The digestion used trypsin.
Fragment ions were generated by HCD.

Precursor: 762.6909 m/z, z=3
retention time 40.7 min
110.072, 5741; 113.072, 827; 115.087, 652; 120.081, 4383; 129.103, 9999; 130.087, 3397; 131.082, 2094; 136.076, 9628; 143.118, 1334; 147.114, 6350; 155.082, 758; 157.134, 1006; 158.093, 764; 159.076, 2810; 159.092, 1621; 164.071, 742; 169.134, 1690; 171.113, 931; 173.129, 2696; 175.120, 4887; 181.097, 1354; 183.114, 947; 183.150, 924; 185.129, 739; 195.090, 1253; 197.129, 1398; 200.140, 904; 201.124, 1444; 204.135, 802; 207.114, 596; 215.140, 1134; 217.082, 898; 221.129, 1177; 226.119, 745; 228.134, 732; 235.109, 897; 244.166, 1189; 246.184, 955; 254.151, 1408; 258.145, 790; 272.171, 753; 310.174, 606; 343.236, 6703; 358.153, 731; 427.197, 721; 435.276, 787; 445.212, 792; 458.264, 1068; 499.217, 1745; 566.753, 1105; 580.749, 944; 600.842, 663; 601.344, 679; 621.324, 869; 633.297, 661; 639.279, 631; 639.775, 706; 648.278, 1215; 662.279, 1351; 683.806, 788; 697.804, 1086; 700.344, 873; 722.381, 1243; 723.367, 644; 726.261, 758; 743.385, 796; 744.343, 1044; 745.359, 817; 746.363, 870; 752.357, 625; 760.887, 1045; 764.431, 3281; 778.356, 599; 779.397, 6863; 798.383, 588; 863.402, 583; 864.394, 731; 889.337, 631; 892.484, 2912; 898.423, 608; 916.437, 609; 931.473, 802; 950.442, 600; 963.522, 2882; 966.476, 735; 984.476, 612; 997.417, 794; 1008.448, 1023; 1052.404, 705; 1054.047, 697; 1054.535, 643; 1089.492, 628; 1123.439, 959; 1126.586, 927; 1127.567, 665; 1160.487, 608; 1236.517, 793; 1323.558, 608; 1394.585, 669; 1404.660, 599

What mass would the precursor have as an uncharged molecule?
(m/z − 1.00728) × 3 = 2285.051 Da.

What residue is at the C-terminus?
K (lysine).

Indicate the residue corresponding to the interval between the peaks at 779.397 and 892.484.
Gap of 113.087 observed, consistent with residue mass 113.084 for leucine or isoleucine (L/I).

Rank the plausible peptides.
ASLDDDKHDYYAIGTYDPVK
Posterior probability: 99%

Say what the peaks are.
110.07: immonium H, 129.10: y(1)-H2O, 130.09: y(1)-NH3, 131.08: a(2), 136.08: immonium Y, 143.12: internal IG-CO, 147.11: y(1), 157.13: internal AI-CO, 159.08: b(2), 169.13: internal PV-CO, 171.11: internal IG, 173.13: internal SL-CO, 183.11: internal SL-H2O, 185.13: internal AI, 197.13: internal PV, 201.12: internal SL, 207.11: internal YA-CO, 235.11: internal YA, 244.17: a(3), 246.18: y(2), 254.15: b(3)-H2O, 343.24: y(3), 458.26: y(4), 499.22: b(9)++, 580.75: b(10)++, 621.32: y(5), 662.28: b(11)++, 697.80: b(12)++, 722.38: y(6), 779.40: y(7), 864.39: b(8)-H2O, 892.48: y(8), 950.44: y(16)++, 963.52: y(9), 997.42: b(9), 1126.59: y(10), 1160.49: b(10), 1323.56: b(11), 1394.59: b(12), 1404.66: y(12)